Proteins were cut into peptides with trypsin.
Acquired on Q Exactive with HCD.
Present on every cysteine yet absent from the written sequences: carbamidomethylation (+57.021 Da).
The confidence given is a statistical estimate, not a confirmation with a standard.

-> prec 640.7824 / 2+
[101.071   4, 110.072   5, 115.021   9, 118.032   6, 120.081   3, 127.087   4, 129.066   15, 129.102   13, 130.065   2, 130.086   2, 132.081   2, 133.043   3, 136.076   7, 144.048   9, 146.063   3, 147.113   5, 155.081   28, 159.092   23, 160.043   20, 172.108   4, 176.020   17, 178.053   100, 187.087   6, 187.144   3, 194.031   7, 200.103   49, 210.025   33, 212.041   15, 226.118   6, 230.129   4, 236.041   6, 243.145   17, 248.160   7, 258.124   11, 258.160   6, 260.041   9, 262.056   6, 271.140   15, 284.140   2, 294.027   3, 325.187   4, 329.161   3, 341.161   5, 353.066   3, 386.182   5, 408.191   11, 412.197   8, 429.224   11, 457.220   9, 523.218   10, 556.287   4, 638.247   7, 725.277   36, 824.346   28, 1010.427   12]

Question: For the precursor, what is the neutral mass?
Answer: A neutral mass of 1279.550 Da follows from (m/z − 1.00728) × 2.

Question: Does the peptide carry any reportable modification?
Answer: No, none to report.

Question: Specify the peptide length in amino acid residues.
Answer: 12 residues long.

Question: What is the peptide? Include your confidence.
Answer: AGAAWVSDDCTK
Confidence: 99%
Close rivals: n/a

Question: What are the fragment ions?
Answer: 101.07 a2, 129.07 b2, 129.10 y1-H2O, 130.09 y1-NH3, 133.04 C(cam) immonium, 147.11 y1, 159.09 W immonium, 172.11 a3, 200.10 b3, 243.15 a4, 248.16 y2, 271.14 b4, 329.16 int AAW, 386.18 int GAAW, 408.19 y3, 429.22 a5, 457.22 b5, 523.22 y4, 556.29 b6, 638.25 y5, 725.28 y6, 824.35 y7, 1010.43 y8

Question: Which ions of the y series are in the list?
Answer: y1, y2, y3, y4, y5, y6, y7 and y8.